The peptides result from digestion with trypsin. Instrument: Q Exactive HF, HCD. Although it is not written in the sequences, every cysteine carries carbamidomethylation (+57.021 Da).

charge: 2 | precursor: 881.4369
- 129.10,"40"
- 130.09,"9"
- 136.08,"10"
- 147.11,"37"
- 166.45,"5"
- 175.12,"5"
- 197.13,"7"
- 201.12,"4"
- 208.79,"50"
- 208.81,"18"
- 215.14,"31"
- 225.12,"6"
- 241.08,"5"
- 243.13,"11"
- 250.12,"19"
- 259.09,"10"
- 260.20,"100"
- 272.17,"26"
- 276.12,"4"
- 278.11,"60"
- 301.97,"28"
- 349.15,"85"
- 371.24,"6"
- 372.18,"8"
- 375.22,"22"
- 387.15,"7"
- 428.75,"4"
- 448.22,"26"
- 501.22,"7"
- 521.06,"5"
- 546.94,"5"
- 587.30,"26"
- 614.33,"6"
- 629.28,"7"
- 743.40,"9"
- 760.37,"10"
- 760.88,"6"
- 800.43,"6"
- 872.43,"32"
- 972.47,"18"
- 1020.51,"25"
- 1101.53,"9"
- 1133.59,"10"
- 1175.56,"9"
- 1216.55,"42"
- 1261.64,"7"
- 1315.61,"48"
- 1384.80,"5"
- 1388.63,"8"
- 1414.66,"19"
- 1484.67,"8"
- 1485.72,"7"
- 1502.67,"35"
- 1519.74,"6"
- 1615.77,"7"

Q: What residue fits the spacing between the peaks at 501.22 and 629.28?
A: They sit 128.06 apart, and that matches glutamine (Q) (residue mass 128.06).

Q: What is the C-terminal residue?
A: Lysine, i.e. K.

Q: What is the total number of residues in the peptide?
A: Residues: 14.

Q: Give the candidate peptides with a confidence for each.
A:
* EIEEQLNYRPDDLK (confidence 99%)

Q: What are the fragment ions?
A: 129.10 is y1-H2O, 130.09 is y1-NH3, 136.08 is imm Y, 147.11 is y1, 215.14 is a2, 225.12 is b2-H2O, 241.08 is internal-EE-H2O, 243.13 is b2, 259.09 is internal-EE, 260.20 is y2, 372.18 is b3, 375.22 is y3, 387.15 is internal-EEQ, 501.22 is b4, 587.30 is y5, 629.28 is b5, 743.40 is y6, 760.37 is y12^2+, 872.43 is precursor-H2O^2+, 1020.51 is y8, 1133.59 is y9, 1175.56 is b9, 1261.64 is y10, 1484.67 is b12-H2O, 1502.67 is b12, 1519.74 is y12, 1615.77 is b13
Another precursor seems to contribute: NYAVVDEGDSVNEVPR, charge 2, m/z 881.92; its peaks: 175.12 is y1, 272.17 is y2, 278.11 is b2, 349.15 is b3, 371.24 is y3, 448.22 is b4, 614.33 is y5, 800.43 is y7, 972.47 is y9, 1216.55 is y11, 1315.61 is y12, 1485.72 is y14